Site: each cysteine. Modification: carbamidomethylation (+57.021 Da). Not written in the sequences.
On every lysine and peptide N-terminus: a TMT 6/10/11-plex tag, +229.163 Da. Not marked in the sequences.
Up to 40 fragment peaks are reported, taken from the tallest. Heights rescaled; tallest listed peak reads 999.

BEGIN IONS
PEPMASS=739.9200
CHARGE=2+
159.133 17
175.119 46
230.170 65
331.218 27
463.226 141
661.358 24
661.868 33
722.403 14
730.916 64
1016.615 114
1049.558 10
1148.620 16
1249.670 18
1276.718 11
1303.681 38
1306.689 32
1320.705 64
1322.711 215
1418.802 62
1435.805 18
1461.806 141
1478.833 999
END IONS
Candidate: TVKNDNSSR
Confidence in the match: 99%
Modifications: only the fixed ones | Chemical formula: C55[13C]8H109N17[15N]2O21 | Monoisotopic mass: 1477.8254 Da | Matched intensity: 68% | Cleavages seen: 4 of 8 | Observed mass: 1477.825 Da | Order taken from the database: K3-D5, N6-S8
Ions assigned: 175.12 -> y1, 230.17 -> whole tag, 331.22 -> b1, 463.23 -> y4, 730.92 -> parent-H2O^2+, 1016.62 -> b5, 1049.56 -> y7, 1148.62 -> y8, 1478.83 -> parent

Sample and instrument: The analysed material came from Homo sapiens. Conditions of this sample: material: esophageal biopsy; multiplexed: Barrett's esophagus, paired adjacent normal and non-Barrett's control biopsies. Digestion protease: trypsin. Analysis was carried out on Q Exactive HF-X. Fragments with a clear isotope pattern were recalculated as singly charged ions.